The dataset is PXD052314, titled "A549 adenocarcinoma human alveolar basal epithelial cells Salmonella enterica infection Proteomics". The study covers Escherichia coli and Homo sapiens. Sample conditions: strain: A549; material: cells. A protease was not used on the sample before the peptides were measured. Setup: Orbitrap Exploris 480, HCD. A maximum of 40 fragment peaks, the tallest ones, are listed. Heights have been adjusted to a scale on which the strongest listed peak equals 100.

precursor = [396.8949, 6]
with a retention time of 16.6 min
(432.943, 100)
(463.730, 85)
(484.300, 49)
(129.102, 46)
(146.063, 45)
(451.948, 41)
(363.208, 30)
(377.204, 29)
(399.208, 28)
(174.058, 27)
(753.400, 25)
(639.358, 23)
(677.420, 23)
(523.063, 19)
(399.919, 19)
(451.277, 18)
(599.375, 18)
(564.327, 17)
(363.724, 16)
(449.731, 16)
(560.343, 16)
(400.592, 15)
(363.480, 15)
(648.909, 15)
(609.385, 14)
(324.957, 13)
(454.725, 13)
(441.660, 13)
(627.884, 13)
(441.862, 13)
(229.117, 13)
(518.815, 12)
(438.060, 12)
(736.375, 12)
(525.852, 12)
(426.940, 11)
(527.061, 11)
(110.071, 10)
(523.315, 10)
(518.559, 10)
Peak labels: 560.343 [y5], 400.592 [y11+++], 648.909 [y12++], 432.943 [y12+++], 677.420 [y13++], 451.948 [y13+++], 484.300 [y14+++], 174.058 [b1], 399.208 [b7++], 463.730 [b8++], 229.117 [y2-H2O], 454.725 [b8-H2O++], 146.063 [a1], 609.385 [PARVGK internal]
Possible sequences: {"(+42.01)-MNGKRPAEPGPARVGKKGKKEV": "90%"}
Molecular formula: C102H178N34O29S
Mass error: +1.6 ppm
Bonds covered: 7 of 21
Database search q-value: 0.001
Organism: Homo sapiens
Order not fixed by the main ion series: N2-A7, A12-K17, G18-V22